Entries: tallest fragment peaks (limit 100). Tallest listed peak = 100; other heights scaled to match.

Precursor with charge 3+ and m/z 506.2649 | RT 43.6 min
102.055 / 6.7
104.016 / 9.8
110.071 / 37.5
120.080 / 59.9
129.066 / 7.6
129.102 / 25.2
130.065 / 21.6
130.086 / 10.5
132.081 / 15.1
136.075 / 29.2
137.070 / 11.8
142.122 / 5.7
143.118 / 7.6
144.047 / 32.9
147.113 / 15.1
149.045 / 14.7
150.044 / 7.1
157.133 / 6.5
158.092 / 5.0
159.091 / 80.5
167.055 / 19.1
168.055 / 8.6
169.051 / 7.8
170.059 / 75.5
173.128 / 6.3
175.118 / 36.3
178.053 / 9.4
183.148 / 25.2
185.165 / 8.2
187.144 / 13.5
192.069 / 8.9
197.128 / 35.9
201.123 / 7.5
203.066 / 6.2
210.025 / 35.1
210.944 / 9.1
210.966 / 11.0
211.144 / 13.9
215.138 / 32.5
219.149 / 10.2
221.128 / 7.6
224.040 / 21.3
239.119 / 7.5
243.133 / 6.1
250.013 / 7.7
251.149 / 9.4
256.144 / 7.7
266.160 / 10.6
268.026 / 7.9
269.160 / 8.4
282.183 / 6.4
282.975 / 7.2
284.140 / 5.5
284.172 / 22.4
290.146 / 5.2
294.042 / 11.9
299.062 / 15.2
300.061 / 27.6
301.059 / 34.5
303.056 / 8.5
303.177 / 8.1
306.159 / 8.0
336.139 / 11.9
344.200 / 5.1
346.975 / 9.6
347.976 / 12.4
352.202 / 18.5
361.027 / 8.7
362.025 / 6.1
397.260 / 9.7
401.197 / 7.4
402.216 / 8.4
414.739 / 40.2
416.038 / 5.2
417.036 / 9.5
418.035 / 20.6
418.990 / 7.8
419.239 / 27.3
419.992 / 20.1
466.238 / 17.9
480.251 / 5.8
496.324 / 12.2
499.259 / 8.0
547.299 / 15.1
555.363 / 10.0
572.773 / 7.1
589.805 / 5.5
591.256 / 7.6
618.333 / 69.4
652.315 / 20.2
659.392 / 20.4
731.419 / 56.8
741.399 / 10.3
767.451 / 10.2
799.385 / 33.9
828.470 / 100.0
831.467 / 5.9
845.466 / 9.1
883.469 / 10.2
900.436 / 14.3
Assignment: ELLSDNWYVLHK
P(correct): 99%
PTMs: none; Elemental formula: C71H105N17O20; Precursor error: +0.5 ppm; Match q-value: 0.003; Observed mass: 1515.773 Da
Fragment matches: 147.113 [y1] | 284.172 [y2] | 397.260 [y3] | 496.324 [y4] | 659.392 [y5] | 845.466 [y6] | 243.133 [b2] | 129.102 [y1-H2O] | 130.086 [y1-NH3] | 266.160 [y2-H2O] | 572.773 [y9-NH3 2+] | 102.055 [a1] | 215.138 [a2] | 110.071 [immonium H] | 136.075 [immonium Y] | 159.091 [immonium W]

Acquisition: The sample was digested using trypsin. Instrument for these spectra: Q Exactive HF.